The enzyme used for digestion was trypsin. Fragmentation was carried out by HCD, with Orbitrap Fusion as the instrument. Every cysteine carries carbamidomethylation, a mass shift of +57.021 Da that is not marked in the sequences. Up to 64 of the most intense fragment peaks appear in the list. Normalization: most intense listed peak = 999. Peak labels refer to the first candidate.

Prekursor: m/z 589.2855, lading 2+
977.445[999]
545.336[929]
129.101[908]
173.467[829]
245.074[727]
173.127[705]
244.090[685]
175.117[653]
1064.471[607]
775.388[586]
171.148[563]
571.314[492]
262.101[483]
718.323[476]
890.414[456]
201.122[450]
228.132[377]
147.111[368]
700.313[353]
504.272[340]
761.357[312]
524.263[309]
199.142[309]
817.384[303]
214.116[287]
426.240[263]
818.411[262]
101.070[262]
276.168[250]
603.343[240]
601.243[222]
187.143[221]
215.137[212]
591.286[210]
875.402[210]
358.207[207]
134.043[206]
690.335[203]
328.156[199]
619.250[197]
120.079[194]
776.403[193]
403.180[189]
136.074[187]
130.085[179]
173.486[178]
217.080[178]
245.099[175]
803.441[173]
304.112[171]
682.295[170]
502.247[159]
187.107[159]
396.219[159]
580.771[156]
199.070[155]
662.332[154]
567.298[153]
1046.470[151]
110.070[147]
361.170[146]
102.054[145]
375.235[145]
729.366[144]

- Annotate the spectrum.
  imm. E (102.05) | a2 (173.13) | y1 (175.12) | b2 (201.12) | y3-NH3 (358.21) | y3 (375.24) | b4 (403.18) | y4 (504.27) | precursor-NH3^2 (580.77) | y5 (603.34) | y7 (775.39) | y8 (890.41) | y9 (977.45) | y10-H2O (1046.47) | y10 (1064.47)

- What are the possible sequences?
  - LSSDGDVESLR (0.90)

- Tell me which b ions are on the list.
  b2 and b4.

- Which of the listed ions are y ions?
  y1, y3, y4, y5, y7, y8, y9 and y10.